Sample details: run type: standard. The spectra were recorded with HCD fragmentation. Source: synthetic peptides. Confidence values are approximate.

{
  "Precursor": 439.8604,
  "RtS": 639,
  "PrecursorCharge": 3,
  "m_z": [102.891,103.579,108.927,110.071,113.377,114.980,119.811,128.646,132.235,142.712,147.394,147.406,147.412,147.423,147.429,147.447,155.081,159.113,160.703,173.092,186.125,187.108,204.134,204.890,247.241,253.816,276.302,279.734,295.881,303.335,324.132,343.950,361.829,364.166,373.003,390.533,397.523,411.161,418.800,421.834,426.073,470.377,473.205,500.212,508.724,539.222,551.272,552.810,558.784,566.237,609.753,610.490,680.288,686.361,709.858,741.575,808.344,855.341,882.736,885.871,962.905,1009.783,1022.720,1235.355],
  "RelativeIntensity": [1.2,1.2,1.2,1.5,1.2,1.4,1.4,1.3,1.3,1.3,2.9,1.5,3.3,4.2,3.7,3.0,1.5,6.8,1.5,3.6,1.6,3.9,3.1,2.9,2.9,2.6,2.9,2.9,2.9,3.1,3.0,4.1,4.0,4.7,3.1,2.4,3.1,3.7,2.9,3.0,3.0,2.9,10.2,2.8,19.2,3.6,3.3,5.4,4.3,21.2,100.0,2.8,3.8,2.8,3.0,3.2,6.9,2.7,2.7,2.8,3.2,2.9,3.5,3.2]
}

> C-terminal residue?
Lysine (K).

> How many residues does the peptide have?
It has 12 residues.

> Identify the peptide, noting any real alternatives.
- VSDAHQC[Carbamidomethyl]GVC[Carbamidomethyl]GK [0.99]

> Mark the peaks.
110.07 → imm(H)
159.11 → a2
186.13 → y2-H2O
187.11 → b2
204.13 → y2
324.13 → int DAH
364.17 → y3
411.16 → int SDAH
473.21 → y8^2
500.21 → y9-NH3^2
508.72 → y9^2
566.24 → y10^2
609.75 → y11^2
680.29 → y6
808.34 → y7
855.34 → b8

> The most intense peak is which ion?
m/z 609.753 is assigned as y11^2, that is, the last 11 residues (SDAHQCGVCGK), charge 2+.

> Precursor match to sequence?
Referenced to the computed m/z of 439.8607, the error is -0.6 ppm.

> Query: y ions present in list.
y2, y3, y6, y7, y8, y9, y10 and y11.

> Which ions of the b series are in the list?
b2 and b8.